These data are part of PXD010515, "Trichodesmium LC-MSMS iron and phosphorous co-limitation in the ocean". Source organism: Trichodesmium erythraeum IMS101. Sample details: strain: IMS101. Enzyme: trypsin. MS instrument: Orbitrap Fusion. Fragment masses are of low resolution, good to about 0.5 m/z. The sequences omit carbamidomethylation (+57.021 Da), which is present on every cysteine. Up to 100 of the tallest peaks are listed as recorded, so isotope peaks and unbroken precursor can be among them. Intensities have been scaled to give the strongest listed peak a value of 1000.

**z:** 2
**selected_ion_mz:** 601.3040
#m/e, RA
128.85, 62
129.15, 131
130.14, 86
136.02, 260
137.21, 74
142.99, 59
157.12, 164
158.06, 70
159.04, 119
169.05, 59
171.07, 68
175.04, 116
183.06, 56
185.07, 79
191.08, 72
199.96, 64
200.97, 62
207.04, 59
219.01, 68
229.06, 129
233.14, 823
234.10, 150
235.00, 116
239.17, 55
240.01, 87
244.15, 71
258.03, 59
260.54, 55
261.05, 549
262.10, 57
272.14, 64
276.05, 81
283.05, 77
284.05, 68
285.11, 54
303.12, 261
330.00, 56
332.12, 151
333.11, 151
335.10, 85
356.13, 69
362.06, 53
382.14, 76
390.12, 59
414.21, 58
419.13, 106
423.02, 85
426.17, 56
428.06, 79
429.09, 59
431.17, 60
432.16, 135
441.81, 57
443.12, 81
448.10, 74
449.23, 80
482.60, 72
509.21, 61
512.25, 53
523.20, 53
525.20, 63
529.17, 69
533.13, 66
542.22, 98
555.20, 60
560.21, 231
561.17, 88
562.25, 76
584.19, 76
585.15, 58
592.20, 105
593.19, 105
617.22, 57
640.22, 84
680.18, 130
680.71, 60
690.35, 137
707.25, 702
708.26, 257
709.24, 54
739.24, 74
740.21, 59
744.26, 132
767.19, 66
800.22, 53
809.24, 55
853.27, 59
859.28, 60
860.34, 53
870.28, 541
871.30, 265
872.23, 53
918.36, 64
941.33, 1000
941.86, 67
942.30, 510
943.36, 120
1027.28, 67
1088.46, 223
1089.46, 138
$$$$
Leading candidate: LFAYFQEQR [confident, 99%]
Formula: C57H80N14O15
Calculated mass: 1200.5928 Da
Precursor error: +0.6 ppm
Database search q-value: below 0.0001
Protein match: Serine/threonine protein kinase (Tery_2829, Q110S1)
Location: 81-89
Neutral mass: 1200.593 Da
Matched peaks:
136.02 imm(Y)
157.12 y1-H2O
175.04 y1
233.14 a2
261.05 b2
303.12 y2
332.12 b3
414.21 y3-H2O
432.16 y3
542.22 y4-H2O
560.21 y4
561.17 y4 M+1
592.20 precursor-H2O++
707.25 y5
708.26 y5 M+1
853.27 y6-NH3
870.28 y6
871.30 y6 M+1
941.33 y7
1088.46 y8
1089.46 y8 M+1